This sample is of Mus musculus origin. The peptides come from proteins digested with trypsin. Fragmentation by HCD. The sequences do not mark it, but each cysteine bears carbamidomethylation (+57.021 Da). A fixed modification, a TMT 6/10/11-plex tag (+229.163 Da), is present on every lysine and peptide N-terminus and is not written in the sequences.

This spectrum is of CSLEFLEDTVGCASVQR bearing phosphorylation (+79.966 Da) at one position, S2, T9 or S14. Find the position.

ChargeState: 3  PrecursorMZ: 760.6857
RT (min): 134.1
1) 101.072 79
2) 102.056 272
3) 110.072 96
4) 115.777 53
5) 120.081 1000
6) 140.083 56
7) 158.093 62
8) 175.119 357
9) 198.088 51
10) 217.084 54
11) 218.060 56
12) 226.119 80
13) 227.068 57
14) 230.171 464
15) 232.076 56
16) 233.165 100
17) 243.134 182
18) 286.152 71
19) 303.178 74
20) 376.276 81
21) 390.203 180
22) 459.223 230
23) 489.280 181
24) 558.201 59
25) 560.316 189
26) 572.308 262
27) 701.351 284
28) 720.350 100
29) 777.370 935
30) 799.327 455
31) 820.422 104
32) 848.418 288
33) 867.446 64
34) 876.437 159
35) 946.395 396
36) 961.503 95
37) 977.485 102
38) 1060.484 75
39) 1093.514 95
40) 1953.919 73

On the basis of b4 at 799.327, b5 at 946.395 and y9 at 977.485, the site that fits is S2, not T9. The ion evidence from y7 at 777.370, b4 at 799.327 and b5 at 946.395 matches a modified S2 and not a modification on S14. The site is S2, and the peptide is written CS(+79.97)LEFLEDTVGCASVQR.

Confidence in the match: 0.99
Marked peaks: 101.072 -> imm Q, 102.056 -> imm E, 120.081 -> imm F, 158.093 -> y1-NH3, 175.119 -> y1, 217.084 -> internal-DT, 218.060 -> internal-GC, 230.171 -> intact tag, 232.076 -> internal-CA, 243.134 -> internal-LE, 286.152 -> y2-NH3, 303.178 -> y2, 390.203 -> b1, 459.223 -> b2-H3PO4, 489.280 -> y4, 560.316 -> y5, 572.308 -> b3-H3PO4, 701.351 -> b4-H3PO4, 720.350 -> y6, 777.370 -> y7, 799.327 -> b4, 848.418 -> b5-H3PO4, 876.437 -> y8, 946.395 -> b5, 961.503 -> b6-H3PO4, 977.485 -> y9